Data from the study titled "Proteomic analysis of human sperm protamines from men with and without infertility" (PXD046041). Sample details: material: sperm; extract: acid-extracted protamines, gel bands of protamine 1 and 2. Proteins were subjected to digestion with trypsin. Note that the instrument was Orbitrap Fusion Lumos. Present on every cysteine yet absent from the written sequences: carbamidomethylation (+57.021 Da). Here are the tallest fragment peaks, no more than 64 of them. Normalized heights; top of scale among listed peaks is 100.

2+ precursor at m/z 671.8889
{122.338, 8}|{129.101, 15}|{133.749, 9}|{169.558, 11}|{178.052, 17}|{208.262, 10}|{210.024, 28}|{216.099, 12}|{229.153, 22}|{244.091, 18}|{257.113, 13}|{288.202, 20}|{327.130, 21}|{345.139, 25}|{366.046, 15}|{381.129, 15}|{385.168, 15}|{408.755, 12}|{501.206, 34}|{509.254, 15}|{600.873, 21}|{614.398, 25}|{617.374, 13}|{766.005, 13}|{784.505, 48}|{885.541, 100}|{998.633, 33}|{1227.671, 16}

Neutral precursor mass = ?
1341.763 Da, i.e. (m/z − 1.00728) × 2.

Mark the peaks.
288.202 [y2 +RI], 614.398 [y5 +NVL], 784.505 [y7 +GL], 885.541 [y8 +T], 998.633 [y9 +I], 244.091 [b3 +DAG], 345.139 [b4 +T], 327.130 [b4-18], 216.099 [a3]

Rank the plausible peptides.
DAGTITGLNVLRI [almost certain]